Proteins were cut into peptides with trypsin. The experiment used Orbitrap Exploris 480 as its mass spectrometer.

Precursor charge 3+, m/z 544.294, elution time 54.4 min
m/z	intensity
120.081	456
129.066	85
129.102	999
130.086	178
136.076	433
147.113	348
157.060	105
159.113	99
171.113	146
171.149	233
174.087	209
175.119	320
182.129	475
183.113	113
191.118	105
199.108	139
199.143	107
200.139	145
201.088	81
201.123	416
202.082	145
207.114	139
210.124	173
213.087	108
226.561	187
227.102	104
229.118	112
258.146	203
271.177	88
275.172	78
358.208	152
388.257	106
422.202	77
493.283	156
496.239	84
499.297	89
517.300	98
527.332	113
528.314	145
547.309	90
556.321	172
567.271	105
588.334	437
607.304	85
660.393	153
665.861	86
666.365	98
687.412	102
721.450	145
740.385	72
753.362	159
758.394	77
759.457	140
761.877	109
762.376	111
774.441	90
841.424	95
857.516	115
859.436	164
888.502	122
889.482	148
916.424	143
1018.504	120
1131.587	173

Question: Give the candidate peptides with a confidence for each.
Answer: NSVAKLEDSVAELQK, probability 0.99

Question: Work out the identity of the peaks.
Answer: y(1)-18 (129.10), y(1)-17 (130.09), y(1) (147.11), a(2) (174.09), b(2) (202.08), y(2)-17 (258.15), y(2) (275.17), y(3) (388.26), y(4) (517.30), y(5) (588.33), y(12)^2 (665.86), y(12)^2 M+1 (666.37), y(6) (687.41), y(7) (774.44), y(9) (1018.50), y(10) (1131.59)